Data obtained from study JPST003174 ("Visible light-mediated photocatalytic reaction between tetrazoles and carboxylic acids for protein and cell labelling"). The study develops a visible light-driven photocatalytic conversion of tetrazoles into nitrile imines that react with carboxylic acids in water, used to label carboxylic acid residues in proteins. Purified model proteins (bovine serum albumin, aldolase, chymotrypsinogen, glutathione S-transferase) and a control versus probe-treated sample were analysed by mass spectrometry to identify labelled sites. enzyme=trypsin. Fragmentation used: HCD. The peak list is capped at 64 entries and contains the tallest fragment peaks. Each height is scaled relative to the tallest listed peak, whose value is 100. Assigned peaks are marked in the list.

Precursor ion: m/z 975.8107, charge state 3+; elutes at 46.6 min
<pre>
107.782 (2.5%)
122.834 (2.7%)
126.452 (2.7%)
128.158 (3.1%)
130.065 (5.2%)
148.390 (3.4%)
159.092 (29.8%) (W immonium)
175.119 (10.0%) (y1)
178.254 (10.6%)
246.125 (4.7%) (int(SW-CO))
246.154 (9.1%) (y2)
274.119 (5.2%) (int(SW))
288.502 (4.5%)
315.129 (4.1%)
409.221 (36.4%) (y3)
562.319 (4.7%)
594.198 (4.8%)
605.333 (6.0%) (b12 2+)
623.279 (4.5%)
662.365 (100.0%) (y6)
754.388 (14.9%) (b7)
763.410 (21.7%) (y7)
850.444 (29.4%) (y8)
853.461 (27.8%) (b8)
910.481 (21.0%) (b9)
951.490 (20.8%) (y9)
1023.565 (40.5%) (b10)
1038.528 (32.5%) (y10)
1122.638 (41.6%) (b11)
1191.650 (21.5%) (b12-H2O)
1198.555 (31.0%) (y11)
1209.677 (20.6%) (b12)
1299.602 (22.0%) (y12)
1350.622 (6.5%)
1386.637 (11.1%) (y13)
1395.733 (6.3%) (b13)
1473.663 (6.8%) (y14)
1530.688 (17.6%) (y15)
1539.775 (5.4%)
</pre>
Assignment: KN[Ammonia-loss]GAWTLVGIVSWGSSTC[Carbamidomethyl]STSTPGVYAR - 0.70
Observed mass: 2924.410 Da